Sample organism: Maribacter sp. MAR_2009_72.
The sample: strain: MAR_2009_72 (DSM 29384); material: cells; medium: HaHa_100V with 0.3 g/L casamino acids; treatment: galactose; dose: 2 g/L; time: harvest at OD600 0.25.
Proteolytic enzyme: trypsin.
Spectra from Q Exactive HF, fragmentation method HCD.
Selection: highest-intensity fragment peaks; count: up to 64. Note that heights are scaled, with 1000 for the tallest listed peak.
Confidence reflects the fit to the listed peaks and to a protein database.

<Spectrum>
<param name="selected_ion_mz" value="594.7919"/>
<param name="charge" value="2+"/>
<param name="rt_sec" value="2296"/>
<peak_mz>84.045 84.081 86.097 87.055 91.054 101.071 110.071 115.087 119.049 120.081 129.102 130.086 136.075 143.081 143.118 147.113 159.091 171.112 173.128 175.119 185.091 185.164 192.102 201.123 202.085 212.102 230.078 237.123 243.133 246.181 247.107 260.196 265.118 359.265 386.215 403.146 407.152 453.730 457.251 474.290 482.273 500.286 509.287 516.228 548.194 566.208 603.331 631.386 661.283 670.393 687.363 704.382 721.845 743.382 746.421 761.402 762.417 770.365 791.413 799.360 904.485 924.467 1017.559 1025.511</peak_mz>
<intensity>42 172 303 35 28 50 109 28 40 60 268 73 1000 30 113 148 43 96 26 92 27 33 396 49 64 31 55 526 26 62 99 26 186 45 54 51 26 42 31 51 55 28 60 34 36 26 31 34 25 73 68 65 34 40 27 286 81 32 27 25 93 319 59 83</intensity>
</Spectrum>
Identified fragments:
mz,ion
147.11,y1 +K
246.18,y2 +V
359.27,y3 +I
474.29,y4 +D
603.33,y5 +E
704.38,y6 +T
761.40,y7 +G
924.47,y8 +Y
1025.51,y9 +T
265.12,b2 +YT
129.10,y1-H2O
130.09,y1-NH3
453.73,y8-H2O++
247.11,b2-H2O
237.12,a2
403.15,internal-GTED
84.05,imm(E-H2O)
84.08,imm(K-NH3)
86.10,imm(L/I)
136.08,imm(Y)
Assignment: YTYGTEDIVK
Confidence: 99%
Close rivals: none
Elemental formula: C54H81N11O19
Matched intensity: 61%
Bonds covered: 9 of 9
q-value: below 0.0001
Protein match: Alkaline phosphatase (CJ263_13010, A0A223V6Y5)
Observed mass: 1187.569 Da